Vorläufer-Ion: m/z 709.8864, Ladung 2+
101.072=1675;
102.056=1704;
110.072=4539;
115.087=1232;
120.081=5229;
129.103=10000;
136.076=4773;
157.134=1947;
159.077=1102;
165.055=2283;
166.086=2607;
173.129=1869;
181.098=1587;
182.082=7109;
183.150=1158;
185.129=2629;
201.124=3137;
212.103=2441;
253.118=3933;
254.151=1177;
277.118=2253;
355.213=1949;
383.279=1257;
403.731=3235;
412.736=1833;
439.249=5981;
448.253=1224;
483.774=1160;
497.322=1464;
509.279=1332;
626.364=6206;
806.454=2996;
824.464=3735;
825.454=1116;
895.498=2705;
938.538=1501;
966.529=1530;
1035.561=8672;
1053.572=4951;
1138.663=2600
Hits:
  RIINEPTAASLAY (prob. 99%)
Formula: C63H103N17O20 | Calculated monoisotopic mass: 1417.7565 Da | Precursor error: +1.2 ppm | Intensity explained: 64% | Cleavages seen: 9 of 12 | Protein's organism: Nitrospira moscoviensis | Measured neutral mass: 1417.758 Da | Order not fixed by the main ion series: R1-I3, P6-T7
Fragment ions: 182.082 (y1); 253.118 (y2); 383.279 (b3); 497.322 (b4); 626.364 (b5); 824.464 (b7); 412.736 (b7 2+); 895.498 (b8); 448.253 (b8 2+); 966.529 (b9); 483.774 (b9 2+); 1053.572 (b10); 806.454 (b7-H2O); 403.731 (b7-H2O 2+); 439.249 (b8-H2O 2+); 1035.561 (b10-H2O); 938.538 (a9); 157.134 (internal LA-CO); 159.077 (internal AS); 173.129 (internal SL-CO); 185.129 (internal LA); 201.124 (internal SL); 102.056 (Imm-E); 136.076 (Imm-Y)

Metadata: Organism(s): Nitrospira moscoviensis. The sample: strain: M-1; genome: NZ_CP011801.1; material: cells; medium: NOB mineral salts medium with nitrite; setting: membrane bioreactor, steady state; extract: membrane protein fraction (DDM solubilised). Digestion enzyme: chymotrypsin. The experiment used Q Exactive as its mass spectrometer.